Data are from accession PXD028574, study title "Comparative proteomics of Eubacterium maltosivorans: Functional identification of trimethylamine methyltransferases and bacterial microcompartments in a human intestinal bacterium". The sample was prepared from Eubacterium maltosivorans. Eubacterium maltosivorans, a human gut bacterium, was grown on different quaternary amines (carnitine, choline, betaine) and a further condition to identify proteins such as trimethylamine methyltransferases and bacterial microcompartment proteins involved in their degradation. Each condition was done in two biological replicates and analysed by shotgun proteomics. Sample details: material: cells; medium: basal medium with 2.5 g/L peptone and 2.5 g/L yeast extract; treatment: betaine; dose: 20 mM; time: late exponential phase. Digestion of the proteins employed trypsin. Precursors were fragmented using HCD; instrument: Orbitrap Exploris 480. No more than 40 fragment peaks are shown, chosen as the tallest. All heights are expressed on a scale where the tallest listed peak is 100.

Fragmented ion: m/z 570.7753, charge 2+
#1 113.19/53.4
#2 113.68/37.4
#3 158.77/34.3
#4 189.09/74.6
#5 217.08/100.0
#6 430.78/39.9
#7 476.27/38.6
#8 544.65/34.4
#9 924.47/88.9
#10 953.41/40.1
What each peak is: {"476.27": "y4+", "924.47": "y8+", "217.08": "b2+ +SE", "189.09": "a2+"}
Proposed peptide: SEGYDITDLK
Certainty: toss-up
Neutral mass: 1139.536 Da